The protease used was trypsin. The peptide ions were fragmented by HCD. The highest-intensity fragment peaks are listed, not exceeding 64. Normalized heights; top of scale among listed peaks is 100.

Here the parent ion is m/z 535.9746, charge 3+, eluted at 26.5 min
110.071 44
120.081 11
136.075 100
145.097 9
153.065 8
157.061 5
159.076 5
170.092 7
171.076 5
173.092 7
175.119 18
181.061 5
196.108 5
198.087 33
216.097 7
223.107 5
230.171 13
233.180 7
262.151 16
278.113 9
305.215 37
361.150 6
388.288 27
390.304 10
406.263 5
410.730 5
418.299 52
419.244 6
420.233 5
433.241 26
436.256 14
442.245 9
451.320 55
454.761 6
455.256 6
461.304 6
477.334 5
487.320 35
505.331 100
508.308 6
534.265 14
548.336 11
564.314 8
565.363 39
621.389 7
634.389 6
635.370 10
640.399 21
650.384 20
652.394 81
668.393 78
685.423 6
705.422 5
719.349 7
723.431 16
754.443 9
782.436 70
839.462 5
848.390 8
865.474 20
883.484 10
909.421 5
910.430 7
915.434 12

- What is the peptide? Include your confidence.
  - (tmtpro)-LSYNTASNK(tmtpro), probability 0.99

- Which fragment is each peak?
  y1 (451.320), y2 (565.363), y3 (652.394), y4 (723.431), b1 (418.299), b2 (505.331), b3 (668.393), b4 (782.436), b5 (883.484), y2-NH3 (548.336), y3-H2O (634.389), y3-NH3 (635.370), y4-H2O (705.422), b2-H2O (487.320), b3-H2O (650.384), b5-H2O (865.474), a1 (390.304), a2 (477.334), a3 (640.399), a4 (754.443), internal-TA-CO (145.097), internal-AS (159.076), internal-TA (173.092), internal-NT-H2O (198.087), internal-NT (216.097), internal-YN (278.113), imm Y (136.075), tag ion (305.215)

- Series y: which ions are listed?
  y1, y2, y3 and y4.

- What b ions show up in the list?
  b1, b2, b3, b4 and b5.

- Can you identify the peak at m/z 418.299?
  m/z 418.299 represents b1, namely the first residue (L), charge 1+.